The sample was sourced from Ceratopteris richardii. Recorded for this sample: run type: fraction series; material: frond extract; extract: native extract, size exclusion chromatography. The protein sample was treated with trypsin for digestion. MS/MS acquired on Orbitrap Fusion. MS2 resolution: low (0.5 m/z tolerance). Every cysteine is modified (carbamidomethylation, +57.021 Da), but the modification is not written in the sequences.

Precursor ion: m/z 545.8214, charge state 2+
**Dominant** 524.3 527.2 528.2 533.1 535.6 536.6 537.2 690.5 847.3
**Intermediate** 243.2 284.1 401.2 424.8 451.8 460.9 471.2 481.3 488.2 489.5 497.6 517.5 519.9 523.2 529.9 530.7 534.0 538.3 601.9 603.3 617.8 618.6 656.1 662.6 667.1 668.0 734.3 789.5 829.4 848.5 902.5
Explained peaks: 603.3 [y5] | 690.5 [y6] | 789.5 [y7] | 902.5 [y8] | 451.8 [y8^2] | 401.2 [b4] | 488.2 [b5] | 284.1 [b3-18] | 537.2 [prec-18^2]
Likeliest peptide: STIVSLLTEK
Probability: 90%
Precursor mass error: +0.1 ppm; Bond coverage: 4 of 9; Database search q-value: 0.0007; From protein: SRP54-type proteins GTP-binding domain-containing protein (KP509_28G055700, A0A8T2REW4); Residues: 149-158; Precursor neutral mass: 1089.628 Da